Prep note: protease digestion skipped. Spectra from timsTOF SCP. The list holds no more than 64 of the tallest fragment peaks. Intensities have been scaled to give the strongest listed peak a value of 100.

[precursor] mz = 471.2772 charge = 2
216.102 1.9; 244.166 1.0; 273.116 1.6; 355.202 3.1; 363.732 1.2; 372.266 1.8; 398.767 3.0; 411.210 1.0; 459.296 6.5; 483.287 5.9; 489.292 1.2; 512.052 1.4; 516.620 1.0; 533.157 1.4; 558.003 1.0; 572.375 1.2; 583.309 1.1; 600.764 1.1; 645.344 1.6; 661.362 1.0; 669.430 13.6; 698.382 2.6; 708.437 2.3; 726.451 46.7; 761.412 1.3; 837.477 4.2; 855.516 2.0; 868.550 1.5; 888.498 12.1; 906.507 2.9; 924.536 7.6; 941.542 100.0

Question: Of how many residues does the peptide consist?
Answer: 9 residues long.

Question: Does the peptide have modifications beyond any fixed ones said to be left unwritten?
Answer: No modifications to list.

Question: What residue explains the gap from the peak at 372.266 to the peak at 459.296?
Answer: The peaks are 87.030 apart, matching serine (S) with residue mass 87.032.

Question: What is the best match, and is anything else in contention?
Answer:
1. SQGPISKPK, probability 99%

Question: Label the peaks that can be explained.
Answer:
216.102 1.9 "b2"; 244.166 1.0 "y2"; 273.116 1.6 "b3"; 355.202 3.1 "int. GPIS"; 363.732 1.2 "y7++"; 372.266 1.8 "y3"; 398.767 3.0 "?"; 411.210 1.0 "?"; 459.296 6.5 "y4"; 483.287 5.9 "?"; 489.292 1.2 "?"; 512.052 1.4 "?"; 516.620 1.0 "?"; 533.157 1.4 "?"; 558.003 1.0 "?"; 572.375 1.2 "y5"; 583.309 1.1 "?"; 600.764 1.1 "?"; 645.344 1.6 "?"; 661.362 1.0 "?"; 669.430 13.6 "y6"; 698.382 2.6 "b7"; 708.437 2.3 "y7-H2O"; 726.451 46.7 "y7"; 761.412 1.3 "?"; 837.477 4.2 "y8-NH3"; 855.516 2.0 "?"; 868.550 1.5 "?"; 888.498 12.1 "?"; 906.507 2.9 "?"; 924.536 7.6 "?"; 941.542 100.0 "prec"

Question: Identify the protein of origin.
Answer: Bromodomain-containing protein 2 (BRD2, P25440), residues 538 to 546.

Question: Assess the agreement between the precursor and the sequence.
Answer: Calculation gives m/z 471.2744, hence an error of +6.0 ppm.

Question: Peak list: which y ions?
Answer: y2, y3, y4, y5, y6 and y7.

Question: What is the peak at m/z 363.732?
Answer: The ion at m/z 363.732 is y7++, corresponding to the last 7 residues (GPISKPK), charge 2+.